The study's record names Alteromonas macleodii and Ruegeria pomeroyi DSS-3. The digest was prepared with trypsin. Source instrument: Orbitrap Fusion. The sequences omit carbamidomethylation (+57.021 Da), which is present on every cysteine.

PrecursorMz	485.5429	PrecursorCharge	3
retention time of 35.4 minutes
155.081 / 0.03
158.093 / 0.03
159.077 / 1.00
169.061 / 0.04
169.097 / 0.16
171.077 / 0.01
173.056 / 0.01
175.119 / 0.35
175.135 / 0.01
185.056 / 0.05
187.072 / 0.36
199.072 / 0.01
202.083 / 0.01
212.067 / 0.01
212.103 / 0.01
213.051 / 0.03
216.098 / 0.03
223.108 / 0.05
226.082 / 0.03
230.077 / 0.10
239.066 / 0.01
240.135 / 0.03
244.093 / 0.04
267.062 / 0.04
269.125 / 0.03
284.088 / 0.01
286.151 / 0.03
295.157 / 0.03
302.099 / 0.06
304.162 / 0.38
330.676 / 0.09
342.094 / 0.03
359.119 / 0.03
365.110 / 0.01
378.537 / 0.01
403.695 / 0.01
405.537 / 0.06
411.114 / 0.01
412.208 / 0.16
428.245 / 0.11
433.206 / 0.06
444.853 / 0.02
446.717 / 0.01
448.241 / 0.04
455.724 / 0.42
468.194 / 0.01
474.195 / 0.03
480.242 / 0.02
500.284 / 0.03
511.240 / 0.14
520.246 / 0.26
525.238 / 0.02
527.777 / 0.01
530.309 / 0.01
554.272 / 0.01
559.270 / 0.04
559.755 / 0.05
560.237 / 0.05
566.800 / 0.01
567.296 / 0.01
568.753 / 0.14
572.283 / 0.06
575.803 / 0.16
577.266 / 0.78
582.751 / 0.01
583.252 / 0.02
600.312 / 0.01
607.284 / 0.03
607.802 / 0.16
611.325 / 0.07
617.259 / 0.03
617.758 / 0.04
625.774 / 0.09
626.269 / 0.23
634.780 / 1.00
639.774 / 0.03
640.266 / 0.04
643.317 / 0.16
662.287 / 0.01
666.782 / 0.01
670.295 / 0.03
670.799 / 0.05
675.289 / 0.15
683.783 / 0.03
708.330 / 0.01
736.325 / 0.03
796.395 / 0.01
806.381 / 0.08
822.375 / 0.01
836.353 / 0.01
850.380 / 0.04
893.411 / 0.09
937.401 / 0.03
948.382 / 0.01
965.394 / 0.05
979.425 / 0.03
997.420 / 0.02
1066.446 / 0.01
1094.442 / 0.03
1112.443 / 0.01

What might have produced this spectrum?
DADNESYAREER, very high, 99%

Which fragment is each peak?
158.09 y1-17, 159.08 a2, 169.06 b2-18, 175.12 y1, 187.07 b2, 202.08 int DN-28, 216.10 int NE-28, 226.08 int NE-18, 230.08 int DN, 244.09 int NE, 284.09 b3-18, 286.15 y2-18, 295.16 y4(2+), 302.10 b3, 304.16 y2, 330.68 y5(2+), 359.12 int DNE, 403.70 y6-17(2+), 412.21 y6(2+), 433.21 y3, 446.72 y7-18(2+), 455.72 y7(2+), 511.24 y8-18(2+), 520.25 y8(2+), 568.75 y9-17(2+), 572.28 y4-17, 577.27 y9(2+), 625.77 y10-18(2+), 626.27 y10-17(2+), 634.78 y10(2+), 643.32 y5-17, 670.30 y11(2+), 806.38 y6-17, 893.41 y7-17

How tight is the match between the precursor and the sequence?
The calculated m/z equals 485.5429; accordingly, the error equals -0.1 ppm.